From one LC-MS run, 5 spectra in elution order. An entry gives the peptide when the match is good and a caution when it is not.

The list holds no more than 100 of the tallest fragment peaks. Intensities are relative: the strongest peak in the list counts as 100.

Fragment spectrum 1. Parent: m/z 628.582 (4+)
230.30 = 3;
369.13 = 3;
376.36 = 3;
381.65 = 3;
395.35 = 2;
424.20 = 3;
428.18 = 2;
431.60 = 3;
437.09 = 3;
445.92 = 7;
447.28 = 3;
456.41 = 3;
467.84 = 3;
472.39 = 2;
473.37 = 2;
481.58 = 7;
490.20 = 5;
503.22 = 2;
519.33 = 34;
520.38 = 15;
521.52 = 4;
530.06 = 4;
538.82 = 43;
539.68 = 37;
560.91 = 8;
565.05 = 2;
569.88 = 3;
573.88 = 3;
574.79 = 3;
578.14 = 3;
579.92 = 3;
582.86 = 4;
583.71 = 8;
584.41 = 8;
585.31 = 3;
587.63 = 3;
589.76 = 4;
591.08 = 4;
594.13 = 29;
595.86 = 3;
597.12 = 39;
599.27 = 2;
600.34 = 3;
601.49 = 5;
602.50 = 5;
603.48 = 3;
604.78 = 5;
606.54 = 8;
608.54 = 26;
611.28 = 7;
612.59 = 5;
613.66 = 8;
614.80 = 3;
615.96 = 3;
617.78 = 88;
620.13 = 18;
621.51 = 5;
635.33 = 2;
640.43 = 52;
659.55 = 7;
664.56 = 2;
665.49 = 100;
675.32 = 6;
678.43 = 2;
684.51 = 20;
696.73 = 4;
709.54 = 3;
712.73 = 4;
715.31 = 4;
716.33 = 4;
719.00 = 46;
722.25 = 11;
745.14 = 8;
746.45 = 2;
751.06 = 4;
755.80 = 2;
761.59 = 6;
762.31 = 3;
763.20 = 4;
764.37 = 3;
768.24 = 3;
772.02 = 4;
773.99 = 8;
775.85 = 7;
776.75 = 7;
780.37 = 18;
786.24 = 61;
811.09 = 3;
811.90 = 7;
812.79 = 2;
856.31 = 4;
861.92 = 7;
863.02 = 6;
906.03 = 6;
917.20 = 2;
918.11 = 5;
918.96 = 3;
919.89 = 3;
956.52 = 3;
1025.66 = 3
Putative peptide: [TMT6plex]-RSQTSTADSDLK[TMT6plex]EDGISSR [0.95]
Protein match: MAP/microtubule affinity-regulating kinase 3 (MARK3, P27448)
Position in protein: 435-453
Protein's organism: Homo sapiens
Identified fragments:
| m/z | ion |
|---|---|
| 519.33 | y5 |
| 617.78 | y9++ |
| 473.37 | b2 |
| 601.49 | b3 |
| 538.82 | b8++ |
| 583.71 | b12+++ |
| 665.49 | b14+++ |
| 608.54 | y9-H2O++ |
| 584.41 | b3-NH3 |
| 684.51 | b4-H2O or b15+++ |
| 520.38 | y5 isotope |
| 585.31 | b3-NH3 isotope |

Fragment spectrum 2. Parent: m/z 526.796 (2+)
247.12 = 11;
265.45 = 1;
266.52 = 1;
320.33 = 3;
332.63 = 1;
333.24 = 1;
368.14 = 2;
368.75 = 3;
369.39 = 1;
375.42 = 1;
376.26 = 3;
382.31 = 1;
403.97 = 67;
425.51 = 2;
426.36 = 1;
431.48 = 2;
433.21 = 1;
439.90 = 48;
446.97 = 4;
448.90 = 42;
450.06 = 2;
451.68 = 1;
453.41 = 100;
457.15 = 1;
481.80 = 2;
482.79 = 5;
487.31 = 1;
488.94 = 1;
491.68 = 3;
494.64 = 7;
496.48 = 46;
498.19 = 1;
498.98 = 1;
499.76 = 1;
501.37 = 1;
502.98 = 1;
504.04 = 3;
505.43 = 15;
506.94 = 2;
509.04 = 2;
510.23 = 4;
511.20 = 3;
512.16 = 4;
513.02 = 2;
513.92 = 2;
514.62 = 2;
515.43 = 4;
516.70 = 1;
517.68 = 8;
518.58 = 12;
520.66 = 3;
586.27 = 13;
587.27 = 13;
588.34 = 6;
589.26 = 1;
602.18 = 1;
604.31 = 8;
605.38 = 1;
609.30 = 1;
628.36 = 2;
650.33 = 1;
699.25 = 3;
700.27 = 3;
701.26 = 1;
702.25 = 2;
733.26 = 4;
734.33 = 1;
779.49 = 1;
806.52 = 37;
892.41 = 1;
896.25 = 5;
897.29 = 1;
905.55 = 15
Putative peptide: unknown

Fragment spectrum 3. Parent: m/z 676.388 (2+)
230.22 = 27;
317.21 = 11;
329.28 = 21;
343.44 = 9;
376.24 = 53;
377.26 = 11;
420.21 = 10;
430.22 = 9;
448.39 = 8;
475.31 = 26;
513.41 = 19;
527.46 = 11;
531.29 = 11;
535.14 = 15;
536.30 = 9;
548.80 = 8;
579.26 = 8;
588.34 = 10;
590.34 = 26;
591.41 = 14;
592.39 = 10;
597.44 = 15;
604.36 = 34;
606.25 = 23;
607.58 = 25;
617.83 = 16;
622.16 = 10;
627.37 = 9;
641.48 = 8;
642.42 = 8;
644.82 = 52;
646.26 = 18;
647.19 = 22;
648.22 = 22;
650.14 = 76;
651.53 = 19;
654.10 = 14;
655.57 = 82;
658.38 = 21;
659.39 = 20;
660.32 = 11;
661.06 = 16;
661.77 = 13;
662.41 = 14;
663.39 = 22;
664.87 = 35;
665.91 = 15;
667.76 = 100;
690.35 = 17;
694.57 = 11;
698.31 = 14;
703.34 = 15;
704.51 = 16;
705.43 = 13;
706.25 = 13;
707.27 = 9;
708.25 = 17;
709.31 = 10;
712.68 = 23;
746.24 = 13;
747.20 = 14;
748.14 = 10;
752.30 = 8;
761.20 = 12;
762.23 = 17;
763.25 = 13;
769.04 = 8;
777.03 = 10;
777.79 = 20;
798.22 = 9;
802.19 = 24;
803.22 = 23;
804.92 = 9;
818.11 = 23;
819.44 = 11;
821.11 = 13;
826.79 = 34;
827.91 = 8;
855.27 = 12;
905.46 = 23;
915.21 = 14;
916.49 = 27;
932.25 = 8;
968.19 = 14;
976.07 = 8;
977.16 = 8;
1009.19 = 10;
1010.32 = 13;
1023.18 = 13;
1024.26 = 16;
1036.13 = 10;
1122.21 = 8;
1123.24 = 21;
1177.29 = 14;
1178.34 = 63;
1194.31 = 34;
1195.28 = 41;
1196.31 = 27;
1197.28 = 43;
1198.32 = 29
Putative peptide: unidentified

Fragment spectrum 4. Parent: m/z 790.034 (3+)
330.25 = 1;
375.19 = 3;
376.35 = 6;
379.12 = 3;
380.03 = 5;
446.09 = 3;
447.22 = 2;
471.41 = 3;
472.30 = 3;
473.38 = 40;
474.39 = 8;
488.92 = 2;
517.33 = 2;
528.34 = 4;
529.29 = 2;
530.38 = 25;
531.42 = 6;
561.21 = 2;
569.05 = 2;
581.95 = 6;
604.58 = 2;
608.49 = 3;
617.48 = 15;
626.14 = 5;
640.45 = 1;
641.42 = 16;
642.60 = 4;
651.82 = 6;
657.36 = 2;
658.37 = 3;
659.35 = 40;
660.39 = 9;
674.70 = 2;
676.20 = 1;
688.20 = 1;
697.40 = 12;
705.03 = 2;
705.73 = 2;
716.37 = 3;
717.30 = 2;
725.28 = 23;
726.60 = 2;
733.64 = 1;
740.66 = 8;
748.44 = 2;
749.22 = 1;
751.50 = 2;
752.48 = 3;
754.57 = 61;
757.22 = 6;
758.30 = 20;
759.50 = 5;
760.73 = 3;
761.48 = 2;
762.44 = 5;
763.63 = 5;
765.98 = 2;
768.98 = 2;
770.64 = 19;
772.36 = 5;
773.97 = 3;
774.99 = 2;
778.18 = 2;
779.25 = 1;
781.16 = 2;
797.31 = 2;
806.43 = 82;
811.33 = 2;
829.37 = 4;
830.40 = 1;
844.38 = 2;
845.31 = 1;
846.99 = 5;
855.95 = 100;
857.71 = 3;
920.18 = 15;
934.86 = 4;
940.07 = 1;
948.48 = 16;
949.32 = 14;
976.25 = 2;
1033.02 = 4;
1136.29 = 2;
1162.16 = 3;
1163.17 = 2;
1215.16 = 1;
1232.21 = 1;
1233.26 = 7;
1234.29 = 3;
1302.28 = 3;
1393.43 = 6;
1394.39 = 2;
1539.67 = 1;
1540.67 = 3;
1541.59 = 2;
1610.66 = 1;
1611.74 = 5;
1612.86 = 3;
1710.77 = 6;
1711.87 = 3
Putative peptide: unidentified

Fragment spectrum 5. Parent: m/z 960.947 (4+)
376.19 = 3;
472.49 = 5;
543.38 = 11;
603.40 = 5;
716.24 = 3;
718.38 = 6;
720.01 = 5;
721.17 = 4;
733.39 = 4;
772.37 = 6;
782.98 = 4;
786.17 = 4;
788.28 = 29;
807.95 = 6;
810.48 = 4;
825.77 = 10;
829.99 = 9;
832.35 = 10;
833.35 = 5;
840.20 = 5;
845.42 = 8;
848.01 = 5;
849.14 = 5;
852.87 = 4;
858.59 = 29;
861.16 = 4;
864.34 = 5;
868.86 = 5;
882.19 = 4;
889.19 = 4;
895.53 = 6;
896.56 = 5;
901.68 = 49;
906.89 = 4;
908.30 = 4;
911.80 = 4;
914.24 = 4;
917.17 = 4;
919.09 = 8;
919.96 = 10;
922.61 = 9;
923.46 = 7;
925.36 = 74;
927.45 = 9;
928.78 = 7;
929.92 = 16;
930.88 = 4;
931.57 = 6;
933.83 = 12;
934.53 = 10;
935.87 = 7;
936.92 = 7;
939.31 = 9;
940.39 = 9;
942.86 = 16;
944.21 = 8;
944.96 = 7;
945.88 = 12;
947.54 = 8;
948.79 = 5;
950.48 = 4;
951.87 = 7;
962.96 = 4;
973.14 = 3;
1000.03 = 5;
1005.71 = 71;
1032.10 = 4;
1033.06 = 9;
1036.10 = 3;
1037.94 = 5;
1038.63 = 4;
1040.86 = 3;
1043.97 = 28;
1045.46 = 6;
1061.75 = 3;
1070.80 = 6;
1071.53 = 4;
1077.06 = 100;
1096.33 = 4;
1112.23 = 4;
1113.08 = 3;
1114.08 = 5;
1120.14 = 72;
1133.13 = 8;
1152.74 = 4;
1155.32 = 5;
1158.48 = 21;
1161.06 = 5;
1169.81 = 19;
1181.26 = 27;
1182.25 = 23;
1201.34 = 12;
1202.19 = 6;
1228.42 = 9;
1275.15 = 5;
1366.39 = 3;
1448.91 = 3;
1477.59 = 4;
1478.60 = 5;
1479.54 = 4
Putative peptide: none found

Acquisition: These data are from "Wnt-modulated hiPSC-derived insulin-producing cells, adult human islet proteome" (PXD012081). Organism of origin: Homo sapiens. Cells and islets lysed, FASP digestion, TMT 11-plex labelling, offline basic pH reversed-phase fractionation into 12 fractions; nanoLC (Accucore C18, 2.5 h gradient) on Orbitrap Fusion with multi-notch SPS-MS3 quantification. Sample conditions: run type: fraction series; material: hiPSC-derived pancreatic endocrine cells and adult pancreatic islets (mixed in TMT pool); extract: basic pH reversed-phase peptide fraction. Digestion of the proteins employed trypsin. Acquisition details: instrument Orbitrap Fusion, fragmentation CID. Fragment tolerance: 0.5 m/z.